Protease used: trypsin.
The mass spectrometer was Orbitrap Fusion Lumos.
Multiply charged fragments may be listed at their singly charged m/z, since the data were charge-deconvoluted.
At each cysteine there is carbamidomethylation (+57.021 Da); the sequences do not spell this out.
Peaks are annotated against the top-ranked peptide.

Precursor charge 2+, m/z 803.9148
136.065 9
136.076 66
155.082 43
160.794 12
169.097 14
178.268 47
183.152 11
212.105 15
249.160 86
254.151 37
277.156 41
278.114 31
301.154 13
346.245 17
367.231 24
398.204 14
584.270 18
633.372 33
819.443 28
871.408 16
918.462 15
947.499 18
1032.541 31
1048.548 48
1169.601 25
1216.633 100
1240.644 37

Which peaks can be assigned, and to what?
y3 at 346.25; y5 at 633.37; y7 at 819.44; y8 at 947.50; y9 at 1048.55; y11 at 1216.63; b2 at 277.16; a2 at 249.16; int PA at 169.10; int NP at 212.11; int YN at 278.11; int ATQ at 301.15; int PATQ at 398.20; int PATQAD at 584.27; imm Y at 136.08

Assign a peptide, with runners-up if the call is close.
1. IYNPATQADWTAKK | near certain